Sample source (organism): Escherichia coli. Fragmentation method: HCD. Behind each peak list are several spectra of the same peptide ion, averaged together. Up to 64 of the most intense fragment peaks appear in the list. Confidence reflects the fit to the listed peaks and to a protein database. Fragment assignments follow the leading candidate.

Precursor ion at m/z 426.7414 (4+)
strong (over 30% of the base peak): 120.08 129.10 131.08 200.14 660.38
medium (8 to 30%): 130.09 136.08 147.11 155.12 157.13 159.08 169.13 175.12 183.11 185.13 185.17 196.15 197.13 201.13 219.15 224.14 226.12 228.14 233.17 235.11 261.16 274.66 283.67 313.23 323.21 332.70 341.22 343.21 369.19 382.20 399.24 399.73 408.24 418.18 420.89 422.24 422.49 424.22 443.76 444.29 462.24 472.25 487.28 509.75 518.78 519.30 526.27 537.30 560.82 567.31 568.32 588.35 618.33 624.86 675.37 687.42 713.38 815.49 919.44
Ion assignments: 147.11 -> y1; 588.35 -> y5; 687.42 -> y6; 815.49 -> y7; 408.24 -> y7++; 443.76 -> y8++; 487.28 -> y9++; 560.82 -> y10++; 618.33 -> y11++; 341.22 -> b3; 129.10 -> y1-H2O; 130.09 -> y1-NH3; 399.24 -> y7-H2O++; 399.73 -> y7-NH3++; 224.14 -> b2-H2O; 323.21 -> b3-H2O; 567.31 -> b5-NH3; 283.67 -> b5-H2O++; 313.23 -> a3; 422.24 -> p-H2O++++; 422.49 -> p-NH3++++; 120.08 -> F immonium
Rank 1: QLVKDFSAQVLRGDK
Assignment confidence: 90%
Modified residues: none; Chemical formula: C75H126N22O23; Calculated mass: 1702.9366 Da; Intensity explained: 43%; Bond coverage: 9 of 14; Order not fixed by the main ion series: Q1-V3, L11-D14